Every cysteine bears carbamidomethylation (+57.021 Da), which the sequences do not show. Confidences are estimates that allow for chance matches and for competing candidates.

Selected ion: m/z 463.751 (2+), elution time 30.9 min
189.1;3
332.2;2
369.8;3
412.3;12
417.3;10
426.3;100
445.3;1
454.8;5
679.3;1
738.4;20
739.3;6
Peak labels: 189.1 -> y2+ +LG | 417.3 -> y4+ +DL | 738.4 -> b7+ | 369.8 -> b7++ | 426.3 -> b8++ +L | 454.8 -> precursor-H2O++ | 739.3 -> b7+ M+1
Match: LHTASDLLG (0.85)
Mods: none
Formula: C40H67N11O14
Calculated mass: 925.4869 Da
Cleavages seen: 3 of 8
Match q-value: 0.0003
Measured neutral mass: 925.487 Da
Peptide ends: one end was not made by the enzyme

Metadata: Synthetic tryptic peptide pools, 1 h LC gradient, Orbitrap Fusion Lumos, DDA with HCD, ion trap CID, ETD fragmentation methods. Sample conditions: run type: standard; material: synthetic tryptic peptide pool. Fragmentation | CID. Fragment tolerance: 0.5 m/z. Origin: chemical peptide synthesis.